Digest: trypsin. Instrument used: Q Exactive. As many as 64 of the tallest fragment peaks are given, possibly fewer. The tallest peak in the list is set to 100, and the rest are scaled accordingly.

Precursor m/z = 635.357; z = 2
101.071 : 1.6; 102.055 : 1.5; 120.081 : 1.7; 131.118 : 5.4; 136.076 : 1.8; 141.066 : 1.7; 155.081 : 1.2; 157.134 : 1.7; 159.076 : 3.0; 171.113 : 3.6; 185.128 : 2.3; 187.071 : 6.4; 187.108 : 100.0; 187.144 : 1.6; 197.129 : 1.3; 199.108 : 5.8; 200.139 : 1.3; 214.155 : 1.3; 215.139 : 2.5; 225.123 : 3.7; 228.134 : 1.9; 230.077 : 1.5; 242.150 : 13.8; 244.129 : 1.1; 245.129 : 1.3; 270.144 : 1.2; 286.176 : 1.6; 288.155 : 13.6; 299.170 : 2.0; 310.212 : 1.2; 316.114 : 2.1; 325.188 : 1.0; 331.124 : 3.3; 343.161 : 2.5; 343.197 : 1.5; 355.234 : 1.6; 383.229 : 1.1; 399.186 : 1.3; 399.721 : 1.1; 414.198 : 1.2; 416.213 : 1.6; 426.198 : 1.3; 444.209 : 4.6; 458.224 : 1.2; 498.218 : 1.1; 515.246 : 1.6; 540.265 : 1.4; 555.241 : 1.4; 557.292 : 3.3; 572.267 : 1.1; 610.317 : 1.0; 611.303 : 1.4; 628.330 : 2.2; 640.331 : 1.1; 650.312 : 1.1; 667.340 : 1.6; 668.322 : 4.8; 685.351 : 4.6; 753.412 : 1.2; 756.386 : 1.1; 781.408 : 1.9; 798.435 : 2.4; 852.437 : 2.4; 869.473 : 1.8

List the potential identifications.
LQLTDNIAITPA (99%)

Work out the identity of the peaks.
101.071: Q immonium; 157.134: internal IA-CO; 171.113: internal TP-CO; 185.128: internal IA; 187.108: y2; 187.144: internal LT-CO; 197.129: internal LT-H2O; 199.108: internal TP; 200.139: internal NI-CO; 214.155: a2; 215.139: internal LT; 225.123: b2-NH3; 228.134: internal NI; 230.077: internal DN; 242.150: b2; 270.144: y3-H2O; 286.176: internal AIT; 288.155: y3; 299.170: internal NIA; 325.188: internal QLT-H2O; 331.124: internal TDN; 343.161: internal DNI; 343.197: internal QLT; 355.234: b3; 383.229: y4-H2O; 414.198: internal DNIA; 444.209: internal LTDN; 458.224: internal QLTD; 667.340: b6-H2O; 668.322: b6-NH3; 685.351: b6; 781.408: b7-NH3; 798.435: b7; 869.473: b8

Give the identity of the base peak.
m/z 187.108 corresponds to y2, i.e. the last 2 residues (PA), charge 1+.

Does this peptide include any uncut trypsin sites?
There are none.

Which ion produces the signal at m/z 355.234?
m/z 355.234: b3, the first 3 residues (LQL), charge 1+.

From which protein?
Probable porin major outer membrane protein (Synpcc7942_1635, Q31MQ4), residues 505 to 516 (other genes whose proteins hold it: 1).